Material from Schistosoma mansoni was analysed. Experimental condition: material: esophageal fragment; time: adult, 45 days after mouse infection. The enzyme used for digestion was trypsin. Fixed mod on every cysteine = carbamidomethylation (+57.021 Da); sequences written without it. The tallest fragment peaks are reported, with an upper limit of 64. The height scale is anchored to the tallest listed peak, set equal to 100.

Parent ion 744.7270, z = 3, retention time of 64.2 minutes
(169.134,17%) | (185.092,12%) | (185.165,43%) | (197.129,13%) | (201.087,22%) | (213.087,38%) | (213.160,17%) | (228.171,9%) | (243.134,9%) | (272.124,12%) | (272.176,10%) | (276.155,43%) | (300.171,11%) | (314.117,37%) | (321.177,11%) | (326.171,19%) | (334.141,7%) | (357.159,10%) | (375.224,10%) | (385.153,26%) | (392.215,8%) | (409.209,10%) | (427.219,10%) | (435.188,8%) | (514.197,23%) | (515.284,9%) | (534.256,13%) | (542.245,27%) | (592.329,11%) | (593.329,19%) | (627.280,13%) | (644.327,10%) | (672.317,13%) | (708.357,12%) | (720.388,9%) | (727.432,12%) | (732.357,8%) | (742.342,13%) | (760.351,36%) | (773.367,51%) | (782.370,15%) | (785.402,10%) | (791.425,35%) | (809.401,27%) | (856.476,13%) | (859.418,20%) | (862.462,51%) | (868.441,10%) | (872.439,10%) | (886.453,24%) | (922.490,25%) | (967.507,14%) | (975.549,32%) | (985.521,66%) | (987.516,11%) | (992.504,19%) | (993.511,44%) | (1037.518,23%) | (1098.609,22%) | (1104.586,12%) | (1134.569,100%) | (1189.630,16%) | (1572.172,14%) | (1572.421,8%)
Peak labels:
- y10, 1134.57
- b9, 985.52
- a2, 185.17
- y2, 276.16
- y7, 809.40
- internal PDLTD, 542.25
- y8, 922.49
- y9, 1037.52
- b10, 1098.61
- y5, 593.33
- internal LPD, 326.17
- b2, 213.16
- b9-H2O, 967.51
- b8, 856.48
- b7, 727.43
- y6, 708.36
- internal PDLT, 427.22
- y3, 375.22
- internal TDFA, 435.19
- internal DFA, 334.14
Candidates:
#1 IVTKDGIEELPDLTDFAVKE - 99%
Calculated monoisotopic mass: 2231.1573 Da | Cleavages seen: 12 of 19 | Protein: Proteasome subunit beta (A0A3Q0KHT5) | Residues: 174-193 | Species: Schistosoma mansoni | Measured neutral mass: 2231.159 Da